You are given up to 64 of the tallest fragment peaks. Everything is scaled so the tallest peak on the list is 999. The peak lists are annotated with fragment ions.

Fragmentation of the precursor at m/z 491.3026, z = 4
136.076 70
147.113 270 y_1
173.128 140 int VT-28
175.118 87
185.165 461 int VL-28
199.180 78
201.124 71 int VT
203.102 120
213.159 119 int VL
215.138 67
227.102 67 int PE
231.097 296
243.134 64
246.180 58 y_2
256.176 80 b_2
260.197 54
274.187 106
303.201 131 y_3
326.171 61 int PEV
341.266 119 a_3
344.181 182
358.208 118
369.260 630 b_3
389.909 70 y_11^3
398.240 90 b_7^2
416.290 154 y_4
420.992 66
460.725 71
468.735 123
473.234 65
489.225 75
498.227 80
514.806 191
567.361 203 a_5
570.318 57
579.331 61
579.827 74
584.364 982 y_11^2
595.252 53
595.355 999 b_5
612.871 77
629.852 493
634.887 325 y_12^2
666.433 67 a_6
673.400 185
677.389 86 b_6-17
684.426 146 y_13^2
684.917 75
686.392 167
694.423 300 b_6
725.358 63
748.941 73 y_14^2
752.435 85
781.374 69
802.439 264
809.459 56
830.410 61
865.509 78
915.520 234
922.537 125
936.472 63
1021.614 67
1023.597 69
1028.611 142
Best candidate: RVLPEVTPNRLASIIGVK
Confidence: almost certain
Precursor error: +1.4 ppm
Intensity explained: 56%
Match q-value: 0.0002
From protein: E3 ubiquitin-protein ligase MYCBP2 (Mycbp2, Q7TPH6)
Protein positions: 4135-4152
Taxon: Mus musculus
Residues the ladder does not order: R1-V2, P8-I14

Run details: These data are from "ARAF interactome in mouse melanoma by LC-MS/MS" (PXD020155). The sample material stems from Mus musculus. The sample: strain: NRAS-mutated mouse melanoma cells; material: cultured melanoma cells; medium: HAM F-12 with 10% fetal bovine serum; extract: anti-ARAF immunoprecipitation, on-bead tryptic digest. Cleavage enzyme: trypsin. Setup: Q Exactive HF-X, HCD.